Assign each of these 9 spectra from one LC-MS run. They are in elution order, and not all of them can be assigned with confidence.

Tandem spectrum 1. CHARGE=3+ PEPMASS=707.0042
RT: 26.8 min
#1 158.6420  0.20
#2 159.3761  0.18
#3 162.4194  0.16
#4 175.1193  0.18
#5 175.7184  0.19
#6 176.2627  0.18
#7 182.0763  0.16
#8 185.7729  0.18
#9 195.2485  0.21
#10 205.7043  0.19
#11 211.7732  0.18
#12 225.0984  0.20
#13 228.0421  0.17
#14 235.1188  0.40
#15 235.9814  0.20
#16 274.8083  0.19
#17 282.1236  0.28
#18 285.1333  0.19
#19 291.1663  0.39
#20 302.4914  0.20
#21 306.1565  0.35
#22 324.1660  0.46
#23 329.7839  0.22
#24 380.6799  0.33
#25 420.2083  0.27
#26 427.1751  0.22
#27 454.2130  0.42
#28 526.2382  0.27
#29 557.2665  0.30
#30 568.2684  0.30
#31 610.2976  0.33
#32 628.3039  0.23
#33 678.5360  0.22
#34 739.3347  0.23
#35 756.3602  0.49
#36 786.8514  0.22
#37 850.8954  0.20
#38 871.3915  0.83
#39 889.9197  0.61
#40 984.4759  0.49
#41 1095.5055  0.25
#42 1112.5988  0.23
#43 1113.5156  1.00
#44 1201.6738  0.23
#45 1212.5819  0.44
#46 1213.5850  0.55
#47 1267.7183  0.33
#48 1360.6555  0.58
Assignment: VSHW(ox)PHFVEIDQAHESGK
Match confidence: moderate
Measured neutral mass: 2117.991 Da
Fragment annotation:
| m/z | ion |
|---|---|
| 225.10 | int SH |
| 235.12 | int PH |
| 285.13 | int HF |
| 291.17 | y(3) |
| 306.16 | b(3)-H2O |
| 324.17 | b(3) |
| 380.68 | b(6)++ |
| 420.21 | y(4) |
| 427.18 | int SHW(ox) |
| 454.21 | b(7)++ |
| 526.24 | b(4) |
| 557.27 | y(5) |
| 568.27 | b(9)++ |
| 610.30 | y(6)-H2O |
| 628.30 | y(6) |
| 739.33 | y(7)-NH3 |
| 756.36 | y(7) |
| 871.39 | y(8) |
| 984.48 | y(9) |
| 1095.51 | y(10)-H2O |
| 1113.52 | y(10) |
| 1212.58 | y(11) |
| 1213.59 | y(11) iso1 |

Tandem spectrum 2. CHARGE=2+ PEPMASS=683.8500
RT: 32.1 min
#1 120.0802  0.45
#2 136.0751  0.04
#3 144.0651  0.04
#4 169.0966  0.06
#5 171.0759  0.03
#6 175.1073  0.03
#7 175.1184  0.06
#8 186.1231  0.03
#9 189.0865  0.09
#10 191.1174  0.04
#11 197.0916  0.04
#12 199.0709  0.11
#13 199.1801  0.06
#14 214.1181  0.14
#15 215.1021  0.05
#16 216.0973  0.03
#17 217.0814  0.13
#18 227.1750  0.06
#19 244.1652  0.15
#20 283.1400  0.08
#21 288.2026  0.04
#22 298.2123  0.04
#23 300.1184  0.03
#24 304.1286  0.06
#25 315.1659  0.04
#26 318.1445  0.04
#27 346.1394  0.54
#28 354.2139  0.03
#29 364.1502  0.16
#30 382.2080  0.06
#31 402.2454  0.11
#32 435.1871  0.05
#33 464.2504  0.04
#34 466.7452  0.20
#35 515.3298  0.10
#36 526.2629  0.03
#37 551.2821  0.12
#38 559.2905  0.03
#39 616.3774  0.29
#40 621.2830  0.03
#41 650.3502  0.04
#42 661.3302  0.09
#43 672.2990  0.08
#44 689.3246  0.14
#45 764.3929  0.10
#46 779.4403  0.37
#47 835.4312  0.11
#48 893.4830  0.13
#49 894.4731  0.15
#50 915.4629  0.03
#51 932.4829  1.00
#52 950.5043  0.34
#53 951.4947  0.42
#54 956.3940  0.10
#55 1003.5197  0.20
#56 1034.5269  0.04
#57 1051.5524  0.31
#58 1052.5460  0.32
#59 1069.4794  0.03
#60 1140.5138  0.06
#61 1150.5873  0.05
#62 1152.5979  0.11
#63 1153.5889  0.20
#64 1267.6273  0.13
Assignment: VNTTGN(deam)YTINLR
Match confidence: high
Elemental formula: C58H95N17O21; Bond coverage: 11 of 11; Measured neutral mass: 1365.685 Da
Fragment annotation:
| m/z | ion |
|---|---|
| 136.08 | Imm-Y |
| 175.12 | y(1) |
| 186.12 | a(2) |
| 197.09 | b(2)-NH3 |
| 214.12 | b(2) |
| 288.20 | y(2) |
| 315.17 | b(3) |
| 402.25 | y(3) |
| 515.33 | y(4) |
| 616.38 | y(5) |
| 779.44 | y(6) |
| 894.47 | y(7) |
| 951.49 | y(8) |
| 1034.53 | y(9)-H2O |
| 1052.55 | y(9) |
| 1153.59 | y(10) |
| 1267.63 | y(11) |

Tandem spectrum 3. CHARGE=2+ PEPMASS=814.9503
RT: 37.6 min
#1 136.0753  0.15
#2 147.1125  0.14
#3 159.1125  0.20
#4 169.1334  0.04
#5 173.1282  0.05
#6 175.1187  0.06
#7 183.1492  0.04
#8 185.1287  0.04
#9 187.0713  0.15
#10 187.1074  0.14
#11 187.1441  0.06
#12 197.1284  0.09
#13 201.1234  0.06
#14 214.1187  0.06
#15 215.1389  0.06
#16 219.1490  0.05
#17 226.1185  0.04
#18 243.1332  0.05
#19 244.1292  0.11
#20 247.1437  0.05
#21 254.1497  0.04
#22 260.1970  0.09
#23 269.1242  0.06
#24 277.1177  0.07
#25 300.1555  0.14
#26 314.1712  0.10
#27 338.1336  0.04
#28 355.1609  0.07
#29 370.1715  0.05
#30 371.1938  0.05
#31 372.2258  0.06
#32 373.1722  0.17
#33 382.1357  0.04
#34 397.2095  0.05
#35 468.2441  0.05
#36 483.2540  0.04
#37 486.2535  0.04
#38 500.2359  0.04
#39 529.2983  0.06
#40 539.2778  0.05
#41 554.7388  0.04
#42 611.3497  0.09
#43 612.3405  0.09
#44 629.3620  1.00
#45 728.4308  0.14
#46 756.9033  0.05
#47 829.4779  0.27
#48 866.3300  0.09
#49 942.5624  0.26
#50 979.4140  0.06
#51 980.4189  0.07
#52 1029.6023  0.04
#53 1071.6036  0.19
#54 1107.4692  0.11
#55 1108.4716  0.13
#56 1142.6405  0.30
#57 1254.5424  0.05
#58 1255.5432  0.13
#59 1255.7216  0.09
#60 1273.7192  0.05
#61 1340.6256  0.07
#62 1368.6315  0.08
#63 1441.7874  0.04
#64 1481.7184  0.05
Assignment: SVGEIAEITVPNGTLK via the M+1 peak
Match confidence: very high
Elemental formula: C71H122N18O25; Bond coverage: 11 of 15; Measured neutral mass: 1627.886 Da (M+1 peak)
Fragment annotation:
| m/z | ion |
|---|---|
| 147.11 | y(1) |
| 159.11 | a(2) |
| 169.13 | int VP-CO |
| 173.13 | int TV-CO |
| 185.13 | int IA |
| 187.07 | int GE |
| 187.11 | b(2) |
| 187.14 | int IT-CO |
| 197.13 | int VP |
| 201.12 | int TV |
| 215.14 | int IT |
| 226.12 | b(3)-H2O |
| 243.13 | int EI |
| 244.13 | b(3) |
| 260.20 | y(2) |
| 269.12 | int PNG |
| 300.16 | int GEI |
| 314.17 | int EIA |
| 355.16 | b(4)-H2O |
| 370.17 | int PNGT |
| 371.19 | int GEIA |
| 373.17 | b(4) |
| 468.24 | b(5)-H2O |
| 483.25 | int PNGTL |
| 486.25 | b(5) |
| 539.28 | b(6)-H2O |
| 611.35 | y(6)-H2O |
| 612.34 | y(6)-NH3 |
| 629.36 | y(6) |
| 728.43 | y(7) |
| 829.48 | y(8) |
| 942.56 | y(9) |
| 1071.60 | y(10) |
| 1142.64 | y(11) |
| 1255.72 | y(12) |
| 1441.79 | y(14) |

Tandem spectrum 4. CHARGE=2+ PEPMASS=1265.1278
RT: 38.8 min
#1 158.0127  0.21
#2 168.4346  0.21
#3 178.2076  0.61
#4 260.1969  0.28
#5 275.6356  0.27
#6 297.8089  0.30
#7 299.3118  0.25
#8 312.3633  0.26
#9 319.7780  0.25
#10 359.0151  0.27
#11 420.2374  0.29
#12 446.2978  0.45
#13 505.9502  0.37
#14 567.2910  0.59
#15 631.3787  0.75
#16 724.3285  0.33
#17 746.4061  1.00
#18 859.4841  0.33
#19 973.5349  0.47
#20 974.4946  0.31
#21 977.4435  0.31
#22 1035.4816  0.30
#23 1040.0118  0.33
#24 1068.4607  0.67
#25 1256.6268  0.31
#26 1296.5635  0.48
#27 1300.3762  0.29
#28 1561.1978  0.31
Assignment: IETNHEGTADVEIFNIN(deam)GQSVLK
Match confidence: high
Elemental formula: C109H173N29O40; Bond coverage: 9 of 22; Measured neutral mass: 2528.241 Da
Fragment annotation:
| m/z | ion |
|---|---|
| 260.20 | y(2) |
| 446.30 | y(4) |
| 631.38 | y(6) |
| 724.33 | b(6) |
| 746.41 | y(7) |
| 859.48 | y(8) |
| 973.53 | y(9) |
| 1068.46 | b(10) |
| 1256.63 | precursor-NH3++ |
| 1296.56 | b(12) |

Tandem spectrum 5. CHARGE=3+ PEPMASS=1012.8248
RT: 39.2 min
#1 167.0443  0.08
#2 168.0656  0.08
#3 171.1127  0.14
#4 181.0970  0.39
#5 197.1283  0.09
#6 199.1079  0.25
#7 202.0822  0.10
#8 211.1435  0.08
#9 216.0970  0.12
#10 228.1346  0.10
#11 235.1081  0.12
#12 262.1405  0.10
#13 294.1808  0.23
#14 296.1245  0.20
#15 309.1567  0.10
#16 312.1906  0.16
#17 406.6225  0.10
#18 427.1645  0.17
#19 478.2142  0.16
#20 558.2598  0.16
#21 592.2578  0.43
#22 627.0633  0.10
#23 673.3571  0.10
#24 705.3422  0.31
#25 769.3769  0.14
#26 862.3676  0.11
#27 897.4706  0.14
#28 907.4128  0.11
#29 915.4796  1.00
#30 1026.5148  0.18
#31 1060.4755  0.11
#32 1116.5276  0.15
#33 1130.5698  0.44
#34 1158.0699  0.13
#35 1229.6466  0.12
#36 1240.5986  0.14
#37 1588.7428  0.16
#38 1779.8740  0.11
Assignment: MDPTLYGQVSNLKDDEVSQPLLNTDDK via the M+1 peak
Match confidence: high
Elemental formula: C129H207N33O49S; Bond coverage: 10 of 26; Measured neutral mass: 3035.453 Da (M+1 peak)
Fragment annotation:
| m/z | ion |
|---|---|
| 171.11 | int PT-CO |
| 181.10 | int PT-H2O |
| 199.11 | int PT |
| 202.08 | int SN |
| 211.14 | int PL |
| 216.10 | int SQ |
| 228.13 | int QV |
| 262.14 | y(2) |
| 294.18 | int PTL-H2O |
| 312.19 | int PTL |
| 427.16 | b(4)-H2O |
| 478.21 | y(4) |
| 558.26 | b(5) |
| 592.26 | y(5) |
| 705.34 | y(6) |
| 897.47 | y(8)-H2O |
| 915.48 | y(8) |
| 1026.51 | y(9)-NH3 |
| 1130.57 | y(10) |
| 1158.07 | y(21)++ |
| 1229.65 | y(11) |
| 1588.74 | y(14) |

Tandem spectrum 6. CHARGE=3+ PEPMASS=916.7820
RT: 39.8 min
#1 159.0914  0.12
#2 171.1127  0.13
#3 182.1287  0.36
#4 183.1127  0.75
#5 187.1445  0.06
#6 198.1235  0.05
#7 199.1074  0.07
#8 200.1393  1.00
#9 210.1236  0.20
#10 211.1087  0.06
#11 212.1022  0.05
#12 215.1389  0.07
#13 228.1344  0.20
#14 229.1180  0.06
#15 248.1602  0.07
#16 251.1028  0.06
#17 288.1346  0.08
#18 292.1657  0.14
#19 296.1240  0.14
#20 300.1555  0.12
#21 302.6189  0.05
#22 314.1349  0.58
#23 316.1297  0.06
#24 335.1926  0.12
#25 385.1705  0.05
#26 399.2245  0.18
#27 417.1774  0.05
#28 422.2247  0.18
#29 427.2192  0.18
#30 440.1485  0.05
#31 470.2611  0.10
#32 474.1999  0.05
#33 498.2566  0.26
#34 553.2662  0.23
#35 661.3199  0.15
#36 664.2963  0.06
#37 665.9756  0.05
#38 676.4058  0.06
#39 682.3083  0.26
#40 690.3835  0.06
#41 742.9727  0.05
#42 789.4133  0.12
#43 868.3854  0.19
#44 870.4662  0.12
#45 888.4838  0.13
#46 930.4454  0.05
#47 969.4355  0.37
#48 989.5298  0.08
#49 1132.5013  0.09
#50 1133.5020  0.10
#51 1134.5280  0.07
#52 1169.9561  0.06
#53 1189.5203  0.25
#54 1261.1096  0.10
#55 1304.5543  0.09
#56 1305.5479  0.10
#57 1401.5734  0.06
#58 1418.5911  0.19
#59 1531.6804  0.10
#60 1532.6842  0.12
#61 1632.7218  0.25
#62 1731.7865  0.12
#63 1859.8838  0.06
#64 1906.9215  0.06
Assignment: QVPTDLAYKVTLNDGYTWEMSSTK via the M+1 peak
Match confidence: very high
Elemental formula: C122H187N29O41S; Bond coverage: 16 of 23; Measured neutral mass: 2747.324 Da (M+1 peak)
Fragment annotation:
| m/z | ion |
|---|---|
| 159.09 | Imm-W |
| 171.11 | int PT-CO |
| 187.14 | int TL-CO |
| 199.11 | int PT |
| 200.14 | a(2) |
| 210.12 | b(2)-H2O |
| 211.11 | b(2)-NH3 |
| 215.14 | int TL |
| 228.13 | b(2) |
| 229.12 | int DL |
| 248.16 | y(2) |
| 288.13 | int TW |
| 292.17 | int YK |
| 296.12 | int PTD-H2O |
| 300.16 | int DLA |
| 314.13 | int PTD |
| 316.13 | int WE |
| 335.19 | y(3) |
| 417.18 | int TWE |
| 422.22 | y(4) |
| 427.22 | int PTDL |
| 498.26 | int PTDLA |
| 553.27 | y(5) |
| 661.32 | int PTDLAY |
| 664.30 | y(6)-H2O |
| 682.31 | y(6) |
| 868.39 | y(7) |
| 930.45 | y(16)++ |
| 969.44 | y(8) |
| 1132.50 | y(9) |
| 1133.50 | y(9) iso1 |
| 1189.52 | y(10) |
| 1304.55 | y(11) |
| 1305.55 | y(11) iso1 |
| 1401.57 | y(12)-NH3 |
| 1418.59 | y(12) |
| 1531.68 | y(13) |
| 1532.68 | y(13) iso1 |
| 1632.72 | y(14) |
| 1731.79 | y(15) |
| 1859.88 | y(16) |

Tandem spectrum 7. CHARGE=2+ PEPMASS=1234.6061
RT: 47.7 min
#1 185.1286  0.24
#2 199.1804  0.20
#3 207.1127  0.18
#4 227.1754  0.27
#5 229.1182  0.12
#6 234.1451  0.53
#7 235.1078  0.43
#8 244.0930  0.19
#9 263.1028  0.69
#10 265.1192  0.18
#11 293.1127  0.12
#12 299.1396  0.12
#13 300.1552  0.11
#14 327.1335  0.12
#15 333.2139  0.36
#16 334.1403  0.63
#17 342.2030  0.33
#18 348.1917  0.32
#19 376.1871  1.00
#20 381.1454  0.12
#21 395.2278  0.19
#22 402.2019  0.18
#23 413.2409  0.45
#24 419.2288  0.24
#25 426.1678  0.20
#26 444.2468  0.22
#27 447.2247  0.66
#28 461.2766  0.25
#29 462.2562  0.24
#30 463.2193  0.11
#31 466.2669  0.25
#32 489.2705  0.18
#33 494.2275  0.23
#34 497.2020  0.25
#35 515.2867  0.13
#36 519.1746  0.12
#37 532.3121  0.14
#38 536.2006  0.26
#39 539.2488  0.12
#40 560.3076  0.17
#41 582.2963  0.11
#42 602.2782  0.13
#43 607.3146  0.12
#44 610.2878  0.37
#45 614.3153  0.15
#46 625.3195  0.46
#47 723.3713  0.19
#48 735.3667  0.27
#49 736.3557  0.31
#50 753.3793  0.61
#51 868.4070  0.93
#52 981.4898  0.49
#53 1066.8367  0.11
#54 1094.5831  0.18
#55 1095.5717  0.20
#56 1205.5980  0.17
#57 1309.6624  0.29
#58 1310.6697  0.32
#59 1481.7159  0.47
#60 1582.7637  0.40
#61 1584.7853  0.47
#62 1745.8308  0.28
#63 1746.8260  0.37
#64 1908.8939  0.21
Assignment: FDIIAYYTGDSQLIDQYEVSK
Match confidence: high
Elemental formula: C113H166N24O38; Bond coverage: 16 of 20; Measured neutral mass: 2467.198 Da
Fragment annotation:
| m/z | ion |
|---|---|
| 185.13 | int IA |
| 199.18 | int II-CO |
| 227.18 | int II |
| 229.12 | int DI |
| 234.15 | y(2) |
| 235.11 | a(2) |
| 244.09 | int DQ |
| 263.10 | b(2) |
| 265.12 | int YT |
| 293.11 | int YE |
| 299.14 | int YY-CO |
| 327.13 | int YY |
| 333.21 | y(3) |
| 342.20 | int DII |
| 348.19 | a(3) |
| 376.19 | b(3) |
| 413.24 | int DIIA |
| 444.25 | y(4)-H2O |
| 461.28 | a(4) |
| 462.26 | y(4) |
| 489.27 | b(4) |
| 532.31 | a(5) |
| 536.20 | int DQYE |
| 560.31 | b(5) |
| 607.31 | y(5)-H2O |
| 625.32 | y(5) |
| 723.37 | b(6) |
| 735.37 | y(6)-H2O |
| 736.36 | y(6)-NH3 |
| 753.38 | y(6) |
| 868.41 | y(7) |
| 981.49 | y(8) |
| 1094.58 | y(9) |
| 1205.60 | y(10)-NH3 |
| 1309.66 | y(11) |
| 1310.67 | y(11) iso1 |
| 1481.72 | y(13) |
| 1582.76 | y(14) |
| 1745.83 | y(15) |
| 1746.83 | y(15) iso1 |
| 1908.89 | y(16) |

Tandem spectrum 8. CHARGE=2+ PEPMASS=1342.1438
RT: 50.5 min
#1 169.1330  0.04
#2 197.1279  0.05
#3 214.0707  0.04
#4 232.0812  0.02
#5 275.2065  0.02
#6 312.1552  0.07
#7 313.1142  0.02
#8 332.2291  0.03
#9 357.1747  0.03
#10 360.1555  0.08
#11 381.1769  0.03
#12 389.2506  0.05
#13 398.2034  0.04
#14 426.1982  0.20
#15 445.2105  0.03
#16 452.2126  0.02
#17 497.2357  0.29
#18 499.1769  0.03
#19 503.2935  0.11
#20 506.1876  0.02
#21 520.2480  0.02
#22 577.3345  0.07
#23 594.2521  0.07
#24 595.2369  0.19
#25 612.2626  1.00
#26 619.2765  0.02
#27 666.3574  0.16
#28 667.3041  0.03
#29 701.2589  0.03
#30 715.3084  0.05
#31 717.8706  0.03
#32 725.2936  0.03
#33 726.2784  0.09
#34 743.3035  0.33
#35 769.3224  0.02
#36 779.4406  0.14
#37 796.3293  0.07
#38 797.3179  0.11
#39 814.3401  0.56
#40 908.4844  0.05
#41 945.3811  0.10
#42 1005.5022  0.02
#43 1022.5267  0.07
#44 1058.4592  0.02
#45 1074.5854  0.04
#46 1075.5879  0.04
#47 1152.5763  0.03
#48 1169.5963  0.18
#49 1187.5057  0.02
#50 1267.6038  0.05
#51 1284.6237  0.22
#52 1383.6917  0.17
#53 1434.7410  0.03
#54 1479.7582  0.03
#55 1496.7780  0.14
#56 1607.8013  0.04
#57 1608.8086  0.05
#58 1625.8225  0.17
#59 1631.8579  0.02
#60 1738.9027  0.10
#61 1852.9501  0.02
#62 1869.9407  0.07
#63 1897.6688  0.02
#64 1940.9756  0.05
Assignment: (+26)-LGDNADMAMIELVDFNELYNGGKK
Match confidence: high
Bond coverage: 21 of 23; Measured neutral mass: 2682.273 Da
Fragment annotation:
| m/z | ion |
|---|---|
| 169.13 | a(2) |
| 197.13 | b(2) |
| 275.21 | y(2) |
| 312.16 | b(3) |
| 332.23 | y(3) |
| 357.17 | int NEL |
| 389.25 | y(4) |
| 398.20 | a(4) |
| 426.20 | b(4) |
| 445.21 | int AMIE |
| 497.24 | b(5) |
| 503.29 | y(5) |
| 506.19 | int DFNE |
| 594.25 | b(6)-H2O |
| 595.24 | b(6)-NH3 |
| 612.26 | b(6) |
| 666.36 | y(6) |
| 715.31 | a(7) |
| 725.29 | b(7)-H2O |
| 726.28 | b(7)-NH3 |
| 743.30 | b(7) |
| 779.44 | y(7) |
| 796.33 | b(8)-H2O |
| 797.32 | b(8)-NH3 |
| 814.34 | b(8) |
| 908.48 | y(8) |
| 945.38 | b(9) |
| 1005.50 | y(9)-NH3 |
| 1022.53 | y(9) |
| 1058.46 | b(10) |
| 1152.58 | y(10)-NH3 |
| 1169.60 | y(10) |
| 1187.51 | b(11) |
| 1267.60 | y(11)-NH3 |
| 1284.62 | y(11) |
| 1383.69 | y(12) |
| 1479.76 | y(13)-NH3 |
| 1496.78 | y(13) |
| 1607.80 | y(14)-H2O |
| 1608.81 | y(14)-H2O iso1 |
| 1625.82 | y(14) |
| 1738.90 | y(15) |
| 1869.94 | y(16) |
| 1940.98 | y(17) |

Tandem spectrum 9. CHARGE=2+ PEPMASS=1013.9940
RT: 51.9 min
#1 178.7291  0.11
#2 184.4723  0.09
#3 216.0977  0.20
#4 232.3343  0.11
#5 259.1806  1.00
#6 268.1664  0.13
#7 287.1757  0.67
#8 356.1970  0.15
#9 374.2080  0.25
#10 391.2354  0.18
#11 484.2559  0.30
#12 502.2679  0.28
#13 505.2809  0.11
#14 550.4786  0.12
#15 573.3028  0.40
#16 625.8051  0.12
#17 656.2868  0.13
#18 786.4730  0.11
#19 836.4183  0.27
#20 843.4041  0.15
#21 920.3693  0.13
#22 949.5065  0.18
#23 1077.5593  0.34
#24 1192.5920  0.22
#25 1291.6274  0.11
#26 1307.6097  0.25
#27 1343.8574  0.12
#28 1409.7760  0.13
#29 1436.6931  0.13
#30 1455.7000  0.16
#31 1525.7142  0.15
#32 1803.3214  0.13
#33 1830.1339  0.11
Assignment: (+26)-LFSQAFDDGAITTENMLK
Match confidence: high
Bond coverage: 11 of 17; Measured neutral mass: 2025.973 Da
Fragment annotation:
| m/z | ion |
|---|---|
| 216.10 | int SQ |
| 259.18 | a(2) |
| 287.18 | b(2) |
| 356.20 | b(3)-H2O |
| 374.21 | b(3) |
| 391.24 | y(3) |
| 484.26 | b(4)-H2O |
| 502.27 | b(4) |
| 505.28 | y(4) |
| 573.30 | b(5) |
| 836.42 | y(7) |
| 949.51 | y(8) |
| 1077.56 | y(10) |
| 1192.59 | y(11) |
| 1307.61 | y(12) |
| 1436.69 | y(13)-H2O |
| 1525.71 | y(14) |

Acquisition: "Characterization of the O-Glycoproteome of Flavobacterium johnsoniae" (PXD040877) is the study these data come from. The specimen is from Flavobacterium johnsoniae UW101. Recorded for this sample: strain: UW101; extract: SDS-PAGE gel bands, trypsin digest. Digest: trypsin. The mass spectrometer was Orbitrap Fusion Lumos.